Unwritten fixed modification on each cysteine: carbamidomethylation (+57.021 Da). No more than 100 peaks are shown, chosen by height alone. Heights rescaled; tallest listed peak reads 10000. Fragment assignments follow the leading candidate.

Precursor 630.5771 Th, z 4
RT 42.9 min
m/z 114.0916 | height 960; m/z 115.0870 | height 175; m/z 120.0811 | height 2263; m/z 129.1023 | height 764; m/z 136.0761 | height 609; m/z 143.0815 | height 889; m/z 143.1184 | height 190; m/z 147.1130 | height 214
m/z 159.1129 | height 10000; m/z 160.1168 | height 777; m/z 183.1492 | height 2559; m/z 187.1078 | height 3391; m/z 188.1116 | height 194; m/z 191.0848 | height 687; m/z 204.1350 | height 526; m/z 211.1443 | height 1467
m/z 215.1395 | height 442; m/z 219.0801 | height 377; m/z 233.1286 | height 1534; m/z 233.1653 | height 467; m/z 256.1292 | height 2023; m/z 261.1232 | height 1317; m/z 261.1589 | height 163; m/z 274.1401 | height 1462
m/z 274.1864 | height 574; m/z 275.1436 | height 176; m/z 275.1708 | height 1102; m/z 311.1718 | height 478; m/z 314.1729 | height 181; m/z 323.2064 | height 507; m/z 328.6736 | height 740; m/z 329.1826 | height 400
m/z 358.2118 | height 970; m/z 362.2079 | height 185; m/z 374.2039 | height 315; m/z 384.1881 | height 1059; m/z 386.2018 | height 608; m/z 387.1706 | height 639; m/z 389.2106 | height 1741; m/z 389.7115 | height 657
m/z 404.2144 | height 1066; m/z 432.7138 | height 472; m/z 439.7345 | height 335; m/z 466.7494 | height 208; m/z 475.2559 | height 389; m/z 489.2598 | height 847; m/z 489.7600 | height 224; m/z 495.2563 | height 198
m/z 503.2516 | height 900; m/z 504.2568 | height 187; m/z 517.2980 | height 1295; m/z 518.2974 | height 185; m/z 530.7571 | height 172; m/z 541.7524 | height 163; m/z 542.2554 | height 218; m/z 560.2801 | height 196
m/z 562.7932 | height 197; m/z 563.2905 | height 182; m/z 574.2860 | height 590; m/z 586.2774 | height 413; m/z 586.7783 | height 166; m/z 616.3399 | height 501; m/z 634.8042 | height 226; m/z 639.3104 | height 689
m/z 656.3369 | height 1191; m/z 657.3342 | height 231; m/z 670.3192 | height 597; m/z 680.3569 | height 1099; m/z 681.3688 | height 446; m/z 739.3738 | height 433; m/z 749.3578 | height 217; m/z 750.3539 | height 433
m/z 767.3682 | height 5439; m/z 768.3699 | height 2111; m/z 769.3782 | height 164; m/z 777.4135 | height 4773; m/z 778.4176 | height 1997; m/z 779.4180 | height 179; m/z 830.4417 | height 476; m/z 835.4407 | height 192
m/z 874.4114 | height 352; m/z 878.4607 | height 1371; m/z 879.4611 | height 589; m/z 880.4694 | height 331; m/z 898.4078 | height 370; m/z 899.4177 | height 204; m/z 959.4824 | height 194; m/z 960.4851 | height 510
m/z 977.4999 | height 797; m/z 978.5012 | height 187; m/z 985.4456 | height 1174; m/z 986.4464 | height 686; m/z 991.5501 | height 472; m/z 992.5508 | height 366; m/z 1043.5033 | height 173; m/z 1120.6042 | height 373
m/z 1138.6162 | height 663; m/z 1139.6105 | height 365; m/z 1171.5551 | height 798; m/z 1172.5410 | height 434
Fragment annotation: 147.1130 y1 +K, 204.1350 y2 +G, 275.1708 y3 +A, 404.2144 y4 +E, 517.2980 y5 +I, 680.3569 y6 +Y, 777.4135 y7 +P, 389.2106 y7 2+, 878.4607 y8 +T, 439.7345 y8 2+, 991.5501 y9 +L, 1138.6162 y10 +F, 187.1078 b2 +SV, 274.1401 b3 +S, 1171.5551 b12, 586.2774 b12 2+, 634.8042 b13 2+ +P, 129.1023 y1-H2O, 386.2018 y4-H2O, 1120.6042 y10-H2O, 256.1292 b3-H2O, 387.1706 b4-H2O, 767.3682 b8-NH3, 384.1881 b8-NH3 2+, 159.1129 a2, 183.1492 int(PL-CO), 191.0848 int(SM-CO), 211.1443 int(PL), 215.1395 int(LT), 219.0801 int(SM), 233.1286 int(PY-CO), 233.1653 int(LF-CO), 261.1232 int(PY), 261.1589 int(LF), 314.1729 int(IEA), 323.2064 int(PPK), 358.2118 int(PLF), 362.2079 int(FLT), 475.2559 int(LTPY), 495.2563 int(PPKGD), 503.2516 int(PYIE), 542.2554 int(PKGDSG), 574.2860 int(PYIEA), 120.0811 immonium F, 136.0761 immonium Y, 160.1168 a2 isotope, 188.1116 b2 isotope, 275.1436 b3 isotope, 389.7115 y7 2+ isotope, 504.2568 int(PYIE) isotope, 518.2974 y5 isotope, 586.7783 b12 2+ isotope, 768.3699 b8-NH3 isotope, 769.3782 b8-NH3 2nd isotope, 778.4176 y7 isotope, 779.4180 y7 2nd isotope, 879.4611 y8 isotope, 880.4694 y8 2nd isotope, 992.5508 y9 isotope, 1139.6105 y10 isotope
Sequence: SVSMPPKGDSGQPLFLTPYIEAGK (confidence 99%)
PTMs: none; Error: +0.6 ppm; From protein: Probable serine carboxypeptidase CPVL (CPVL, Q9H3G5); Position in protein: 30-53; Protein's organism: Homo sapiens; Order not fixed by the main ion series: S1-V2, M4-Q12

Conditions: Source species: Homo sapiens. The proteins were cleaved with trypsin. For these spectra the fragmentation method was HCD.